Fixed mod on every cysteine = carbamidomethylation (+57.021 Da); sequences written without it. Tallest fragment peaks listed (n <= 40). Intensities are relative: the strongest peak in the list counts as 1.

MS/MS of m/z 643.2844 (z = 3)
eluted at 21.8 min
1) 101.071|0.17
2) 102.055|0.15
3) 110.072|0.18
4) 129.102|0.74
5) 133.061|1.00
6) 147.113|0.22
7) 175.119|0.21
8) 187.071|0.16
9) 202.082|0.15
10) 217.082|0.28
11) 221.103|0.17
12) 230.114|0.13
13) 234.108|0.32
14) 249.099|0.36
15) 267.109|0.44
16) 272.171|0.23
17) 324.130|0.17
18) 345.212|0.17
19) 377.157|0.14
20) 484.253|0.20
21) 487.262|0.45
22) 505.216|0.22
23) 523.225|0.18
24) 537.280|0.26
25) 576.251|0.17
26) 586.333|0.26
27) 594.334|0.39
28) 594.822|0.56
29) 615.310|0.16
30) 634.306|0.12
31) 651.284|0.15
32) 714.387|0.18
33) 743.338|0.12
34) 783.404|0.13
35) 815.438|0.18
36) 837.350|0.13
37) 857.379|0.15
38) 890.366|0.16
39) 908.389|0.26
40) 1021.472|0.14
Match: EHGAQAGEGALKDSNNDTN
Certainty: almost certain
Other possibilities: none
Modifications: none; Precursor mass error: +0.5 ppm; Intensity explained: 49%; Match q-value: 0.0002; Taxon: Homo sapiens; Order taken from the database: E1-H2, A4-Q5, A6-G7, E8-G9, K12-D17
Interpreted peaks: imm(Q) = 101.071; a1 = 102.055; imm(H) = 110.072; y1 = 133.061; int(GE) = 187.071; int(SN) = 202.082; y2-NH3 = 217.082; y2 = 234.108; b2-H2O = 249.099; b2 = 267.109; b3 = 324.130; b4-H2O = 377.157; b5-H2O = 505.216; b5 = 523.225; b6-H2O = 576.251; b7 = 651.284; b9 = 837.350; b10-H2O = 890.366; b10 = 908.389; b11 = 1021.472

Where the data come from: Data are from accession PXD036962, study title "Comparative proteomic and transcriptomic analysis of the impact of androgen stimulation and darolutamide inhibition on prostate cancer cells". The sample originates from Homo sapiens. Sample details: strain: VCaP; material: prostate cancer cell line. The peptides result from digestion with trypsin. For these measurements the instrument was Q Exactive Plus and fragmentation was done by HCD.